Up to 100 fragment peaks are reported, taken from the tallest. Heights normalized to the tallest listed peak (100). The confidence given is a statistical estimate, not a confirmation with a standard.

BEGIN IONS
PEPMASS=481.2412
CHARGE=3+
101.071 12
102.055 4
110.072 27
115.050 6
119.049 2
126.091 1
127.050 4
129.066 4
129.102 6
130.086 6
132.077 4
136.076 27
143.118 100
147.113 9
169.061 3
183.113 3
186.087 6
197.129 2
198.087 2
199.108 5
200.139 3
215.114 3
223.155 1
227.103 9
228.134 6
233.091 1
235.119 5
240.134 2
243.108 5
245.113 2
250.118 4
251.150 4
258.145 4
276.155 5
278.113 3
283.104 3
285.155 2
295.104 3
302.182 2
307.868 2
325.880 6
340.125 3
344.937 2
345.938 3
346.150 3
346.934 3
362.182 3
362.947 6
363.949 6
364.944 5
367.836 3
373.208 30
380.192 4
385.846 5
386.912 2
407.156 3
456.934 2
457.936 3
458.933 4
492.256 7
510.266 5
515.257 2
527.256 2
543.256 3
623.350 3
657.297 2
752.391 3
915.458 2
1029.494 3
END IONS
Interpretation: [+57.0215]-LGGQNYELHPEK (confidence 70%)
Observed mass: 1440.702 Da
Ion assignments: imm Q at 101.071; imm E at 102.055; imm H at 110.072; int GG at 115.050; y1-18 at 129.102; y1-17 at 130.086; imm Y at 136.076; a1 at 143.118; y1 at 147.113; int GQ at 186.087; int PE-28 at 199.108; a2 at 200.139; int QN-28 at 215.114; int LH-28 at 223.155; int PE at 227.103; b2 at 228.134; int HP at 235.119; int QN at 243.108; int NY-28 at 250.118; int LH at 251.150; y2-18 at 258.145; y2 at 276.155; int NY at 278.113; b3 at 285.155; int ELH-18 at 362.182; y3 at 373.208; int ELH at 380.192; int NYE at 407.156; y4-18 at 492.256; y4 at 510.266; y8^2+ at 515.257; b5 at 527.256; int YELH at 543.256; y5 at 623.350; y6 at 752.391; y7 at 915.458; y8 at 1029.494

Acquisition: The sample derives from Rattus norvegicus. Conditions of this sample: method: nanoLC-MS/MS, data-dependent acquisition, label-free. The protease used was trypsin.